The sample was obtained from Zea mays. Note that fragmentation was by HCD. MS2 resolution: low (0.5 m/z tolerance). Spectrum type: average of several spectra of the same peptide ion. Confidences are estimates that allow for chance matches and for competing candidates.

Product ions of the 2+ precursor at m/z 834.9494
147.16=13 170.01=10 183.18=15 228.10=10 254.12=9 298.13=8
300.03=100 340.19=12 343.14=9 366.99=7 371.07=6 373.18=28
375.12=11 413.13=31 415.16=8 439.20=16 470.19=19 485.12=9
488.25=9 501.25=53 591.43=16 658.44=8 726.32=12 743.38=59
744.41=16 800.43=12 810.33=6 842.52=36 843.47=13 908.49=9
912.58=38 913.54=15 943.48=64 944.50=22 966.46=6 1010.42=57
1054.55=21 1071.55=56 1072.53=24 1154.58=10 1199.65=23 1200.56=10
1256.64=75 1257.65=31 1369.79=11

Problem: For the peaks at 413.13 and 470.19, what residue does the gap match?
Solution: Gap of 57.06 observed, consistent with residue mass 57.02 for glycine (G).

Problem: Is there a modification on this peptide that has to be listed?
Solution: Yep: acetylation on the N-terminus.

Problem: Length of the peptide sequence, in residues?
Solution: Residues: 16.

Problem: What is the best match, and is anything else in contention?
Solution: [+42.0106]-AGELGQQTVELGAVVR
Confidence in the match: secure, 99%

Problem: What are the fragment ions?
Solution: 300.03 [b3] | 373.18 [y3] | 413.13 [b4] | 470.19 [b5] | 501.25 [y5] | 591.43 [y11-H2O 2+] | 726.32 [b7] | 743.38 [y7] | 744.41 [y7 isotope] | 810.33 [b8-NH3] | 842.52 [y8] | 843.47 [y8 isotope] | 908.49 [b9-H2O] | 943.48 [y9] | 944.50 [y9 isotope] | 1054.55 [y10-NH3] | 1071.55 [y10] | 1072.53 [y10 isotope] | 1199.65 [y11] | 1200.56 [y11 isotope] | 1256.64 [y12] | 1257.65 [y12 isotope] | 1369.79 [y13]

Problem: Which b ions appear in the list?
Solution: b3, b4, b5 and b7.